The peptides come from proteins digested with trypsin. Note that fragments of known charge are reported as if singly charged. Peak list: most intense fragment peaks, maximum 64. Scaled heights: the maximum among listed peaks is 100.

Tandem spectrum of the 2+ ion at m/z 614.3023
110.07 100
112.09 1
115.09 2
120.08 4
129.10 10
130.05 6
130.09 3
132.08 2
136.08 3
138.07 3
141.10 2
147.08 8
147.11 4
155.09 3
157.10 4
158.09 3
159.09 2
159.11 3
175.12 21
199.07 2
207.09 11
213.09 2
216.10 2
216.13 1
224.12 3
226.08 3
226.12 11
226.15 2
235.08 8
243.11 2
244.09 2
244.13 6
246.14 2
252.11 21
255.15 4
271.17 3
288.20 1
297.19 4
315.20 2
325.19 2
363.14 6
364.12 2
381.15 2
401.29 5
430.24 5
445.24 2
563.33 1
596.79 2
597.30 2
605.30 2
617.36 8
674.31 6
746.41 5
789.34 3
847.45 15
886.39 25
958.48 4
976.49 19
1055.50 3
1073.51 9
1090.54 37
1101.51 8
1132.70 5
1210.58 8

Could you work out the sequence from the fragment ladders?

At charge 2+, a precursor m/z of 614.3023 gives a neutral mass of 1226.590 Da.

y ions: C-terminus first, starting mass water plus a proton (19.018):
y1 175.12: +156.10 = R
y2 288.20: +113.08 = L/I
y3 401.29: +113.09 = L/I
y5 617.36: +216.07 = perhaps D + T, or E + S (order unknown)
y6 746.41: +129.05 = E
y7 847.45: +101.04 = T
y8 976.49: +129.04 = E
y9 1090.54: +114.05 = N
MH+ exceeds the last y ion by 137.06, corresponding to H

b series, reading in from the N-terminus, initial value a proton (1.007):
b2 252.11: +251.10 = perhaps H + N (order unknown)
b3 381.15: +129.04 = E

So far the sequence reads HNETE[216.07]LLR, with masses in place of the unread parts. L is written for L/I.

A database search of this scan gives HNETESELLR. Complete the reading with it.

Gap 216.07 -> SE (216.075)
Whole peptide: calculated 1226.589 Da, measured 1226.590.

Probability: 0.99
Fragment annotation: 175.12 [y1], 288.20 [y2], 401.29 [y3], 617.36 [y5], 746.41 [y6], 847.45 [y7], 976.49 [y8], 1090.54 [y9], 252.11 [b2], 381.15 [b3], 158.09 [y1-NH3], 271.17 [y2-NH3], 958.48 [y8-H2O], 1073.51 [y9-NH3], 235.08 [b2-NH3], 363.14 [b3-H2O], 364.12 [b3-NH3], 224.12 [a2], 605.30 [precursor-H2O^2], 216.10 [internal-NE-CO], 226.08 [internal-NE-H2O], 244.09 [internal-NE], 110.07 [immonium H], 112.09 [immonium R-NH3]